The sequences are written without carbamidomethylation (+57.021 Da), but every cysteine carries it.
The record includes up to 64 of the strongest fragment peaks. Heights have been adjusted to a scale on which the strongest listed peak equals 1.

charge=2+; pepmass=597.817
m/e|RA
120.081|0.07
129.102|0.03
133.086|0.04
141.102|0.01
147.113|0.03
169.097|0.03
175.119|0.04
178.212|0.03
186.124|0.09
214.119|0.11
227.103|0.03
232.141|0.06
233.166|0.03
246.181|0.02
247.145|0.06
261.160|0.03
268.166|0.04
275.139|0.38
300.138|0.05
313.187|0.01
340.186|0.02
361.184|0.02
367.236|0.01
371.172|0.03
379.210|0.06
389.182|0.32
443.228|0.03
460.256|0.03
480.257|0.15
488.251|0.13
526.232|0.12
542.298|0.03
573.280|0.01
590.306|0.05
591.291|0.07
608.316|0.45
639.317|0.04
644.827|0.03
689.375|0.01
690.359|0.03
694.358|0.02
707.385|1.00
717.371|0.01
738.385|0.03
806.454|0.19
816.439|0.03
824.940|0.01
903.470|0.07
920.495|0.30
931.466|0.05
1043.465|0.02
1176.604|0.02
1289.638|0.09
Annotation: 120.081 [immonium F] | 175.119 [y1] | 186.124 [internal VN-CO] | 214.119 [internal VN] | 232.141 [y2] | 247.145 [a2] | 275.139 [b2] | 313.187 [internal VNV] | 361.184 [a3] | 371.172 [b3-H2O] | 379.210 [y3] | 389.182 [b3] | 460.256 [a4] | 480.257 [y4] | 488.251 [b4] | 590.306 [y5-H2O] | 591.291 [y5-NH3] | 608.316 [y5] | 689.375 [y6-H2O] | 690.359 [y6-NH3] | 707.385 [y6] | 806.454 [y7] | 903.470 [y8-NH3] | 920.495 [y8]
Peptide call: [Formyl]-FVNVVQTFGR, probability 85%
Share of listed intensity explained: 80%
Precursor neutral mass: 1193.619 Da
Stretches of unproven order: F1-V2

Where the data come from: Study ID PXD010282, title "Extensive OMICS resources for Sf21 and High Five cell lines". The study's record names Spodoptera frugiperda and Trichoplusia ni. Conditions of this sample: strain: High Five; material: cells; extract: tryptic peptides, high pH reversed-phase prefractionated; method: MaxQuant Andromeda peak list, HCD FTMS. The digestion used trypsin. Processing: isotope clusters collapsed and converted to charge 1; other peaks left as measured.